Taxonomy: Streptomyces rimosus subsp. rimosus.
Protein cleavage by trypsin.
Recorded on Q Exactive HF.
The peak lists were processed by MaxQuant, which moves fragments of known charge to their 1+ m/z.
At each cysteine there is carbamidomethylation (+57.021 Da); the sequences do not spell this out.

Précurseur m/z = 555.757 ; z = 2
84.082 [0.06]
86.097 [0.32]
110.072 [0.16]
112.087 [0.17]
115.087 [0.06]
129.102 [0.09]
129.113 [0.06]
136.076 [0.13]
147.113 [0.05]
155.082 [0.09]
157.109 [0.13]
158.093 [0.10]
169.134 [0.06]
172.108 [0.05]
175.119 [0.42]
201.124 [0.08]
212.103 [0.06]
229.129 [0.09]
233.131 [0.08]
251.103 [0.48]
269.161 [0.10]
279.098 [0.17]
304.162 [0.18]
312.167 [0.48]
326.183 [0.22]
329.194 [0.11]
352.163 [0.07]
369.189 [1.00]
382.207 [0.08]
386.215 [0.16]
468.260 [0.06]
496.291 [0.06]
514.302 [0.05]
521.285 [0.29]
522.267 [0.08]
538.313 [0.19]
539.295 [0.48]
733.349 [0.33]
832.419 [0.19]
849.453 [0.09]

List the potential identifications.
* DYVSNLDER [very strong, 99%]

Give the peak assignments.
m/z 86.10: imm(L/I)
m/z 112.09: imm(R-NH3)
m/z 129.11: imm(R)
m/z 136.08: imm(Y)
m/z 157.11: y1-H2O
m/z 158.09: y1-NH3
m/z 175.12: y1
m/z 251.10: a2
m/z 279.10: b2
m/z 304.16: y2
m/z 733.35: y6
m/z 832.42: y7

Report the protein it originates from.
OtcR (otcR, A0A0C5CMX1), residues 153 to 161.